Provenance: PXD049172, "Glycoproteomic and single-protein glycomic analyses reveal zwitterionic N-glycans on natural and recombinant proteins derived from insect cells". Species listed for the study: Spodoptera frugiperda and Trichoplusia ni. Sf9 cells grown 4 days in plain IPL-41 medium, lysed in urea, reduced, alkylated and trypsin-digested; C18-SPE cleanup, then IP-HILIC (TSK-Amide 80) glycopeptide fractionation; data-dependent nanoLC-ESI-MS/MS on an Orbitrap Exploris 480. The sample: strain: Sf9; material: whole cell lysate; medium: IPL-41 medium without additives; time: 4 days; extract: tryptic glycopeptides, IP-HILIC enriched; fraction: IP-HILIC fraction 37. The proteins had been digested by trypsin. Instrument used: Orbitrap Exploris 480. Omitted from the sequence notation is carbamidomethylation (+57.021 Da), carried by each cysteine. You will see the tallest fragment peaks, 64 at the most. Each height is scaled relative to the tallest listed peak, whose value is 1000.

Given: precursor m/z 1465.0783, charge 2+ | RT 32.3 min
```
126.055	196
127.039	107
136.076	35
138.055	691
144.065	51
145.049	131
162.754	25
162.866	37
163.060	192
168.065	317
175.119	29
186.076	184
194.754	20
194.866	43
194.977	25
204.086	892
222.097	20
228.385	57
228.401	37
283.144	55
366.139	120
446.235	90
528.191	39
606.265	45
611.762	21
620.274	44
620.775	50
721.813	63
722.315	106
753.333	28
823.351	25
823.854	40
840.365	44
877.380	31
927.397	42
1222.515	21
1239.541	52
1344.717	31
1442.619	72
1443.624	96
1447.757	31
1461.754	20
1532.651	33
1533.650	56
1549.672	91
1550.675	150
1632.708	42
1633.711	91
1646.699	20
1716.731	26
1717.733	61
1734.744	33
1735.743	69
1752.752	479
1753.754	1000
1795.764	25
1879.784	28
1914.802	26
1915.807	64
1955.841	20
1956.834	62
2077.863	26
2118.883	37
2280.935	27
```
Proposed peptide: YFPTN[Glycan:HexNAc2Hex6]SSFCPSSR with an M+1 precursor
Confidence: 90%
Molecular formula: C120H182N20O62S; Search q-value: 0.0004; Order not fixed by the main ion series: Y1-F2, P3-N5, P10-S12
Peak annotations: immonium Y at 136.076, ox HexNAc fragment at 138.055, ox HexNAc fragment at 144.065, ox HexNAc-2H2O at 168.065, y1 at 175.119, ox HexNAc-H2O at 186.076, ox HexNAc at 204.086, a2 at 283.144, ox HexHexNAc at 366.139, y4 at 446.235, ox Hex2HexNAc at 528.191, y5 at 606.265, y11-17(2+) at 611.762, y11(2+) at 620.274, y11(2+)+i at 620.775, y6 at 753.333, y7 at 840.365, y8 at 927.397, y11-17 at 1222.515, y11 at 1239.541, Y0 at 1549.672, Y0+i at 1550.675, Y1 at 1752.752, Y1+i at 1753.754, Y2 at 1955.841, Y2+i at 1956.834